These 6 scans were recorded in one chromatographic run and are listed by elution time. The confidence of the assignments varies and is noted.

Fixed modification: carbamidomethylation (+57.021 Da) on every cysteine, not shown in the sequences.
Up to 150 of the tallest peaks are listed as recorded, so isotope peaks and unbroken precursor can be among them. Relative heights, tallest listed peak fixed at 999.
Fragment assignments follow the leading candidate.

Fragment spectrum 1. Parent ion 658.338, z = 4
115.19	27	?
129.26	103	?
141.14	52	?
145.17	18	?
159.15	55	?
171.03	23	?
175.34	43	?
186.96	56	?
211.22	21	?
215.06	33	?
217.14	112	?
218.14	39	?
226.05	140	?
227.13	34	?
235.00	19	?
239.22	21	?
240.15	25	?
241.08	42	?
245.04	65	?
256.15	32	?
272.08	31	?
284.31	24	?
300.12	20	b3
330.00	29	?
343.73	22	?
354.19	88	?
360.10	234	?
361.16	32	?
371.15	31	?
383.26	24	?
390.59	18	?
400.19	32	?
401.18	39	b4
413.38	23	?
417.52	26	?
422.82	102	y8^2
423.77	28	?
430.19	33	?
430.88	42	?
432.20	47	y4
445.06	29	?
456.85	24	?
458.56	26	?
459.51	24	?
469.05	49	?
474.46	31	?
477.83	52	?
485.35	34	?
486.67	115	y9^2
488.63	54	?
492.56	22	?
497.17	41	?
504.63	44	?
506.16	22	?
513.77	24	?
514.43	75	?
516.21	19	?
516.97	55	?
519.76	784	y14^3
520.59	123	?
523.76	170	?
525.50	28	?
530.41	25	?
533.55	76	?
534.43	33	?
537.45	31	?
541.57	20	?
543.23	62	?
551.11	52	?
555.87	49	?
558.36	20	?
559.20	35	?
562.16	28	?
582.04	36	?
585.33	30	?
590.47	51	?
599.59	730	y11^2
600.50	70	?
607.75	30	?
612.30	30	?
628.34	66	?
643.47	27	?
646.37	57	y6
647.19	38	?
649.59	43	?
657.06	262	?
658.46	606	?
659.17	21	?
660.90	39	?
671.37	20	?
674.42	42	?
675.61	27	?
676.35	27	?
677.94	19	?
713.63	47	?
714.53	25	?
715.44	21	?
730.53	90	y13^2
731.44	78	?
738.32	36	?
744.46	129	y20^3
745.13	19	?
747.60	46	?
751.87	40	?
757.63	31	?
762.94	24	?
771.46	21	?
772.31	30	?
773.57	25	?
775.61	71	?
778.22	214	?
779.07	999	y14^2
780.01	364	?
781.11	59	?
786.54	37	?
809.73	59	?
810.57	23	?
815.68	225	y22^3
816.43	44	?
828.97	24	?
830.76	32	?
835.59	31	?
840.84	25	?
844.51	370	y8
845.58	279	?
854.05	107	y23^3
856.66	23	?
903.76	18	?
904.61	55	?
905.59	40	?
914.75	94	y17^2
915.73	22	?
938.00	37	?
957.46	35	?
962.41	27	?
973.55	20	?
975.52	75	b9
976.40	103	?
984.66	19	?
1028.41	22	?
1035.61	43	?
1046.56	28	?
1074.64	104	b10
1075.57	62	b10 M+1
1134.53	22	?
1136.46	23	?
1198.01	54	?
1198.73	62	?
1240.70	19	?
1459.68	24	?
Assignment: ADITCNKN[+0.9840]GVPFDPQKPTITSGIR - 0.90 / ADITCN[+0.9840]KNGVPFDPQKPTITSGIR - 0.05
Same sequence; the site is what is uncertain.

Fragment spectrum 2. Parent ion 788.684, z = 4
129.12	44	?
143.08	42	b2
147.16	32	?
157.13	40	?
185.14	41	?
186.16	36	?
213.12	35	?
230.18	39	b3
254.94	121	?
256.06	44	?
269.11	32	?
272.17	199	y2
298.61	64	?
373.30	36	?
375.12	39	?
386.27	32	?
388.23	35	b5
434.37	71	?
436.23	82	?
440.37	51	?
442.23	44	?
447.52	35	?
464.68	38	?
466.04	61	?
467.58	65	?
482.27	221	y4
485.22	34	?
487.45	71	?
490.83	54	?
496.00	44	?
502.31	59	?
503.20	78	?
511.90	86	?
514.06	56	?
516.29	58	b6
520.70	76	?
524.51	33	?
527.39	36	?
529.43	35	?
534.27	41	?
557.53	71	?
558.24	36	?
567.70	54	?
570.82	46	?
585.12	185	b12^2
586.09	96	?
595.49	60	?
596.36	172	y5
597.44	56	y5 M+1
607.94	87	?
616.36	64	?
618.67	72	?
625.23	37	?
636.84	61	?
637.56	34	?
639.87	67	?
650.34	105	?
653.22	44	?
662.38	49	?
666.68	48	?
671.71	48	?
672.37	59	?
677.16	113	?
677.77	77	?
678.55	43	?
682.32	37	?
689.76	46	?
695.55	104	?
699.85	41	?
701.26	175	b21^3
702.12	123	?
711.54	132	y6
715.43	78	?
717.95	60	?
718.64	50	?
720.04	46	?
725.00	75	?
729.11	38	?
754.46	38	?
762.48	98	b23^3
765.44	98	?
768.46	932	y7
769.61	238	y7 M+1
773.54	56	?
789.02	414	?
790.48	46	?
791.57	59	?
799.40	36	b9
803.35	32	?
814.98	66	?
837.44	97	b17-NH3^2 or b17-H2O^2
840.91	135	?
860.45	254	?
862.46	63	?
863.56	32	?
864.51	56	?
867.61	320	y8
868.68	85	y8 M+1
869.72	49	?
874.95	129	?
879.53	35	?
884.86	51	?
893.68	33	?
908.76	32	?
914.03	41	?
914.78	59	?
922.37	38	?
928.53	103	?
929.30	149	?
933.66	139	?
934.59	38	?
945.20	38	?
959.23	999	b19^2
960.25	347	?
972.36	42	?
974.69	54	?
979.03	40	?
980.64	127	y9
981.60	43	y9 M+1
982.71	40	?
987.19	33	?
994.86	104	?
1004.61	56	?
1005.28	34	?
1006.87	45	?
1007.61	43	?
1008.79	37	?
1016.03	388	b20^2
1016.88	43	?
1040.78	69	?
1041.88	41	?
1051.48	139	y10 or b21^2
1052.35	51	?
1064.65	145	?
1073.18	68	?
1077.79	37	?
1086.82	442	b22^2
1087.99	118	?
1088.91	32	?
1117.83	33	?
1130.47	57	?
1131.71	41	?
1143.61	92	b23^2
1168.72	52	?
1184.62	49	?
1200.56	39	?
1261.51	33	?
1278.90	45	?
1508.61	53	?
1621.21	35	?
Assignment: AASGTKPN[+0.9840]ALQQPLKPSPELAAIVGDNPLPR - 0.60 / AASGTKPNALQ[+0.9840]QPLKPSPELAAIVGDNPLPR - 0.30 / AASGTKPNALQQ[+0.9840]PLKPSPELAAIVGDNPLPR - 0.05
Same sequence; the site is what is uncertain.

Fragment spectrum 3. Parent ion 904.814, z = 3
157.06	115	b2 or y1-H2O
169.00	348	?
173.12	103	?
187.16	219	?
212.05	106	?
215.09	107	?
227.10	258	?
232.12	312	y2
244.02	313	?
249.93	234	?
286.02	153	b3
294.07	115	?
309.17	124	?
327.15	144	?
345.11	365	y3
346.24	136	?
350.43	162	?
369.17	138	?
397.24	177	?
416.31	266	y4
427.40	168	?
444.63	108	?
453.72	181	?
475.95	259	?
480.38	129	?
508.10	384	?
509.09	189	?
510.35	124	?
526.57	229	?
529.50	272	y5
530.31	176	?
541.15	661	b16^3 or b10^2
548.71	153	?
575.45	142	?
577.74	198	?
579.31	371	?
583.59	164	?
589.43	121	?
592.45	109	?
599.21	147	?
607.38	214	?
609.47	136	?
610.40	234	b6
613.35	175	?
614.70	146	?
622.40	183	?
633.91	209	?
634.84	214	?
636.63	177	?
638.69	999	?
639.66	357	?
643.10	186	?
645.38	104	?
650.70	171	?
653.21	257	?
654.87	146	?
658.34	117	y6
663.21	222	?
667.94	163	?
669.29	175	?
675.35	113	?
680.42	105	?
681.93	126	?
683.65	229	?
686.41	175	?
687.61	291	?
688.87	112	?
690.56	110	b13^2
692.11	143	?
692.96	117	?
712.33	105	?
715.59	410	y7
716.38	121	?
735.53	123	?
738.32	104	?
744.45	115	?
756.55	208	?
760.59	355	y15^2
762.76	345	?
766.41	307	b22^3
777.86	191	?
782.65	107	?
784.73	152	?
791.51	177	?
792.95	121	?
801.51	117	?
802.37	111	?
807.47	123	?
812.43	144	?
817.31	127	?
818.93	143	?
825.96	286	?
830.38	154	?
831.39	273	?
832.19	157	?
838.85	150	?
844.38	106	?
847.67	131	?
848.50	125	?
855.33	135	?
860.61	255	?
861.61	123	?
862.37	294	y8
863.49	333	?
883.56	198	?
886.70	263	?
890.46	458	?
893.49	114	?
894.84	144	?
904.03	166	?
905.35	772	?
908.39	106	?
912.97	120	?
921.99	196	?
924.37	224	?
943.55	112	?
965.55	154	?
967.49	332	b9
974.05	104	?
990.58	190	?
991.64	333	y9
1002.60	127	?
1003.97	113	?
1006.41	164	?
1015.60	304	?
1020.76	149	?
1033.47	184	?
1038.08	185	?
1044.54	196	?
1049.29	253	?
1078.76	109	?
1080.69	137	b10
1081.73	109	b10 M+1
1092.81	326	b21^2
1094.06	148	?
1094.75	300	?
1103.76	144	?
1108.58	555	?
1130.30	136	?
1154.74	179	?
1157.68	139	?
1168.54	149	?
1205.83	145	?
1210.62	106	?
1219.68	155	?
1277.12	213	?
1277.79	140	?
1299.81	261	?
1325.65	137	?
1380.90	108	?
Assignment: VGEPVKK[+43.0058]GEIIADGPSTEFGELALGR - 0.45 / VGEPVK[+43.0058]KGEIIADGPSTEFGELALGR - 0.35
Same sequence; the site is what is uncertain.

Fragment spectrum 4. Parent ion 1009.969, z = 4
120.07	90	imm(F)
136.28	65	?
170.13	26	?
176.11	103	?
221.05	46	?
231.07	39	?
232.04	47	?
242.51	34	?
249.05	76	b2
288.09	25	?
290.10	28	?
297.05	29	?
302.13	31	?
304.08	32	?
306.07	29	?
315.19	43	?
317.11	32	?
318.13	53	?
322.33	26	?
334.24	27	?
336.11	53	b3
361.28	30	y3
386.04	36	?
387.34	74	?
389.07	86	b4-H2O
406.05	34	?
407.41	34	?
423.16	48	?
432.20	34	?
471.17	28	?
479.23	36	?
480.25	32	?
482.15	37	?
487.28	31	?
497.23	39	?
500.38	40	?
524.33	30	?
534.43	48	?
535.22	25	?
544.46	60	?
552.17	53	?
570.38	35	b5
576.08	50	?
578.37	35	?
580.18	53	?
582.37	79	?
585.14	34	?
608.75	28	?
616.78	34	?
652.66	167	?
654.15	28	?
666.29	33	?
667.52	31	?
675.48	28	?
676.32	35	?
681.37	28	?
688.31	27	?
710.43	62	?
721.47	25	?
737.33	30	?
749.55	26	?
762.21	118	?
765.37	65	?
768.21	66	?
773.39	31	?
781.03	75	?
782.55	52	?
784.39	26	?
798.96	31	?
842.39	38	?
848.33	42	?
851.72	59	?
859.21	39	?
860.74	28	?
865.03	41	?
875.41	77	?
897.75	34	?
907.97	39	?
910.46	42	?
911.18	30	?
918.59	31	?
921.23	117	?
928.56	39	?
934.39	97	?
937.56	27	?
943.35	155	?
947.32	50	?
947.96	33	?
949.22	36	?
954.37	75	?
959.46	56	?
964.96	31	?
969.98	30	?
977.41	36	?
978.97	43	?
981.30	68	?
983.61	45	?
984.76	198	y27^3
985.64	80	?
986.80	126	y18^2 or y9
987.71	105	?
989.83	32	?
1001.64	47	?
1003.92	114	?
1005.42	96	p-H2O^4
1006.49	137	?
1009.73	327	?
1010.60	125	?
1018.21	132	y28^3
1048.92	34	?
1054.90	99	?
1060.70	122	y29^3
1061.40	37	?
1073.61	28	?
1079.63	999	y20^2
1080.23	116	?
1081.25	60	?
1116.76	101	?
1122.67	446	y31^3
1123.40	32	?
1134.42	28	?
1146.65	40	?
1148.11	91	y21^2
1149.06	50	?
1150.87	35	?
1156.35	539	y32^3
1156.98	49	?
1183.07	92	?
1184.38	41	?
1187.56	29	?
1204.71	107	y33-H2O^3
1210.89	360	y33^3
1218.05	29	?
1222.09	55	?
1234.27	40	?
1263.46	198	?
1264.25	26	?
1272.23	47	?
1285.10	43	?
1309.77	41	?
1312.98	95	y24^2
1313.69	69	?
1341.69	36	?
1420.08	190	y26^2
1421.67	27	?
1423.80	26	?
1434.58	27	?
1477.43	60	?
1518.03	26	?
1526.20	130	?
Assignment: FTSAYTEGQVIDVCVAHGEGN[+0.9840]YFADSETIGRLEGEGR isolated at M+1 - 0.55 / FTSAYTEGQVIDVCVAHGEGNYFADSETIGRLEGEGR isolated at M+2 - 0.35
The 1 Da shift has two readings: isotope or deamidation.

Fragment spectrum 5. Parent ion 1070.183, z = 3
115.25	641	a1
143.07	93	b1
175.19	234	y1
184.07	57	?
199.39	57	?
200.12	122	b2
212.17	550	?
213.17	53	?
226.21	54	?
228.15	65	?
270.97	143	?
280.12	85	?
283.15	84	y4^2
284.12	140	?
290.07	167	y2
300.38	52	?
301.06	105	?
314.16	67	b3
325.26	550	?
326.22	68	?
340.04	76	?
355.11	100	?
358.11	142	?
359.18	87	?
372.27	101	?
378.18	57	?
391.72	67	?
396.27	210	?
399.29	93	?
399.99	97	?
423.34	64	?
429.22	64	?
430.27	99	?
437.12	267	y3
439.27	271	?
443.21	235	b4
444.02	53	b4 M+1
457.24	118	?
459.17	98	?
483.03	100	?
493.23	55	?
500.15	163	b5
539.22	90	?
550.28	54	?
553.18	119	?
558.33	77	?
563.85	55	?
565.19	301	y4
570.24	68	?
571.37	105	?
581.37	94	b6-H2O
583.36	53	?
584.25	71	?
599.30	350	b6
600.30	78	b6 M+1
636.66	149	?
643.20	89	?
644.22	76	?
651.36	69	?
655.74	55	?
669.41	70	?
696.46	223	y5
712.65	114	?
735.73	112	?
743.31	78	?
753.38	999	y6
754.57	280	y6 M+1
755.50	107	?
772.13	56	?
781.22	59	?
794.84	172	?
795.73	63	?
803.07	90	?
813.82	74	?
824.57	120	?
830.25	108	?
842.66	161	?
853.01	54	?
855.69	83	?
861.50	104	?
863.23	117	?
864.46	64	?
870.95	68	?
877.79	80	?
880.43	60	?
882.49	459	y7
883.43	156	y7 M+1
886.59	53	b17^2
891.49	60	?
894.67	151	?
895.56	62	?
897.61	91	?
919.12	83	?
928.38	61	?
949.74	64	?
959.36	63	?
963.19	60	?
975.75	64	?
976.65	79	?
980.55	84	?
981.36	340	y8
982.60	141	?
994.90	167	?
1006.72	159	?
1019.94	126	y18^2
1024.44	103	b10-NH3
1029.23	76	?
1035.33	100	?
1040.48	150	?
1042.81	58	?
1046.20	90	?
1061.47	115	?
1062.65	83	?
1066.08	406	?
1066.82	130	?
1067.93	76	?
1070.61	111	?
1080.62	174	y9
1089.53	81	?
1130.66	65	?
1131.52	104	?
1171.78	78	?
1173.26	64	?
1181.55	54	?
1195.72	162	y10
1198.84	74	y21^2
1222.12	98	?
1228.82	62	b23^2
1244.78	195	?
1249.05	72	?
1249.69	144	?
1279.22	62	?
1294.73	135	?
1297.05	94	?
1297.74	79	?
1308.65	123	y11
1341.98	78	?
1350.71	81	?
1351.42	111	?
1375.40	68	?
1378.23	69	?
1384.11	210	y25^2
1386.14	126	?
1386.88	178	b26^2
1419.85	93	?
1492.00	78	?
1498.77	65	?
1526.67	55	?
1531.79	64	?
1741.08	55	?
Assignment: [+43.0058]-VGNEGVITVEEAKTAETELDVVEGMQFDR - 0.85

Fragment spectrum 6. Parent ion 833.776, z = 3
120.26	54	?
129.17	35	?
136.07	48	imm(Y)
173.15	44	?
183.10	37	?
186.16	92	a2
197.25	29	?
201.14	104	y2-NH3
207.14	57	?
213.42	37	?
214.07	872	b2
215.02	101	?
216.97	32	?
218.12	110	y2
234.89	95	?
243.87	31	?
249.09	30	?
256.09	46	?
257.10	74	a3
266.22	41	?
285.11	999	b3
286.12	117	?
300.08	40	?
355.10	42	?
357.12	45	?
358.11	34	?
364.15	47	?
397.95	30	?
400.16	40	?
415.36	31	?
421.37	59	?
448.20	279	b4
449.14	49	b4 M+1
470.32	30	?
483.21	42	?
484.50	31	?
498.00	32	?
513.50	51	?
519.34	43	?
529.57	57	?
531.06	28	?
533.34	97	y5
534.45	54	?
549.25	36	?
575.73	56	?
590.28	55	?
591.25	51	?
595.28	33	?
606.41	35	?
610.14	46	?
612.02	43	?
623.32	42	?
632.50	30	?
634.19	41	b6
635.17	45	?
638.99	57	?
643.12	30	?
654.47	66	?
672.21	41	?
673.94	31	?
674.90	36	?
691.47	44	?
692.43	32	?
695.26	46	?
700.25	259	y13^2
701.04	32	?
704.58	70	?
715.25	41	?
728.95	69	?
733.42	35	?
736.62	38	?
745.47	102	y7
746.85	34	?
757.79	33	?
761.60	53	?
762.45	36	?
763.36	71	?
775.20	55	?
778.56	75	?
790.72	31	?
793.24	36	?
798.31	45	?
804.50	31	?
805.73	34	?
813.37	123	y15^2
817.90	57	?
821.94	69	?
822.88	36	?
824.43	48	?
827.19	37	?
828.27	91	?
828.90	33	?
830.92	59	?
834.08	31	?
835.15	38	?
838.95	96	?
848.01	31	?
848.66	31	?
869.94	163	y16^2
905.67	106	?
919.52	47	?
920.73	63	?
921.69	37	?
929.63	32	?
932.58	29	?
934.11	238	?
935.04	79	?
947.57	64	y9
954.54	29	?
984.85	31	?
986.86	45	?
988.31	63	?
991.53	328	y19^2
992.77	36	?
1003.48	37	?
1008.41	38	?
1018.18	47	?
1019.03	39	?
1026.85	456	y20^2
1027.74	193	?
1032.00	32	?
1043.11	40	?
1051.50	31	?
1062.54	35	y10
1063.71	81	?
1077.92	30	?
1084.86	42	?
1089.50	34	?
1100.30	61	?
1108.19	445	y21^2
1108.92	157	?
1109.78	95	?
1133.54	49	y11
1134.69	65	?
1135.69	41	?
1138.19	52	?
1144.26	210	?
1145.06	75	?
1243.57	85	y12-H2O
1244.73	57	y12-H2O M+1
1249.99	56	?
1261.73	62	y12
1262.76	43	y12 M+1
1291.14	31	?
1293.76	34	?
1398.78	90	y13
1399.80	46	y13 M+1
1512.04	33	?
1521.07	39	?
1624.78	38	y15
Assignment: [+43.0058]-GLAYADGAILLHQADTTLVSLDAK - 0.90

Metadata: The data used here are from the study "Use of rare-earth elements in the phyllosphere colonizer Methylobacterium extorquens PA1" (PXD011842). The sample under study is from Methylorubrum extorquens PA1. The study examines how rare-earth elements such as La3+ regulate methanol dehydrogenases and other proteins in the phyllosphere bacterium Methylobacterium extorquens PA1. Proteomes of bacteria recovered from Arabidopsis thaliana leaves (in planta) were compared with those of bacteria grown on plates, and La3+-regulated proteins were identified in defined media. Experimental condition: strain: PA1; material: bacterial cells. Digestion protease: trypsin. Instrument = Orbitrap Fusion; fragmentation = HCD. Fragment tolerance: 0.5 m/z.